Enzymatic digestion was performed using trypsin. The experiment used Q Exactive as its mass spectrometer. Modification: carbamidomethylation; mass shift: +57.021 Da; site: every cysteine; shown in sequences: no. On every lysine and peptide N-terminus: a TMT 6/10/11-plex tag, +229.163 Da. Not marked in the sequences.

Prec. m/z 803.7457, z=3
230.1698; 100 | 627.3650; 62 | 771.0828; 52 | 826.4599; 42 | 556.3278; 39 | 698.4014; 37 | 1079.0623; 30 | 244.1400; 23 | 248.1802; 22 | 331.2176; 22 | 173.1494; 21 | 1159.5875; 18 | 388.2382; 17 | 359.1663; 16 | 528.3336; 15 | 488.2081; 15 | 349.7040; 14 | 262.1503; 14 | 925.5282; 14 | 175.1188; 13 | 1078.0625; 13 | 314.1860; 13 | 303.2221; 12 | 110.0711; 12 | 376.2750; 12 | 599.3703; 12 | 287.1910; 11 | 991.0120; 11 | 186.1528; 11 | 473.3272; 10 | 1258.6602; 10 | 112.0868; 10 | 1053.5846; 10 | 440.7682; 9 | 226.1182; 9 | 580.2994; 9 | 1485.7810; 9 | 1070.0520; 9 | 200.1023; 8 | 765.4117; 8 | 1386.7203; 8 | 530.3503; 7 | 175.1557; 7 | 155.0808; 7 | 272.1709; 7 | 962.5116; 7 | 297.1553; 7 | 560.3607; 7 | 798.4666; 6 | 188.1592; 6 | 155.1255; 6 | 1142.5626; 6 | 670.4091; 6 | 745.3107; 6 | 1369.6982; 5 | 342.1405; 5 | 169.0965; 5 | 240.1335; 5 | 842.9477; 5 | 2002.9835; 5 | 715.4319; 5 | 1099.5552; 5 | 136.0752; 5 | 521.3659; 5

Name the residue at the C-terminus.
Arginine, written R.

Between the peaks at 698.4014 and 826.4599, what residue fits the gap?
Delta = 128.0585; match: glutamine (Q) (residue mass 128.0586).

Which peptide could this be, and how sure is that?
TGPAAAQVQVGKQEEDS[Phospho]R
ID confidence: 0.99
Other candidates: -

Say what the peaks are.
175.1188 is y1, 331.2176 is b1, 388.2382 is b2, 556.3278 is b4, 627.3650 is b5, 698.4014 is b6, 826.4599 is b7, 925.5282 is b8, 1053.5846 is b9, 244.1400 is y2-H3PO4, 359.1663 is y3-H3PO4, 488.2081 is y4-H3PO4, 745.3107 is y6-H3PO4, 1159.5875 is y8-H3PO4, 580.2994 is y8-H3PO4^2, 1258.6602 is y9-H3PO4, 1386.7203 is y10-H3PO4, 1485.7810 is y11-H3PO4, 842.9477 is y13-H3PO4^2, 962.5116 is y16-H3PO4^2, 991.0120 is y17-H3PO4^2, 303.2221 is a1, 528.3336 is a4, 599.3703 is a5, 670.4091 is a6, 798.4666 is a7, 771.0828 is parent-H3PO4^3, 155.0808 is internal GP, 169.0965 is internal PA, 200.1023 is internal AQ, 226.1182 is internal GPA, 240.1335 is internal PAA, 297.1553 is internal GPAA, 112.0868 is imm. R-NH3, 230.1698 is tag ion

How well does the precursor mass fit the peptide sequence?
The theoretical m/z is 803.7440, which gives an error of +2.1 ppm.

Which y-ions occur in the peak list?
y1.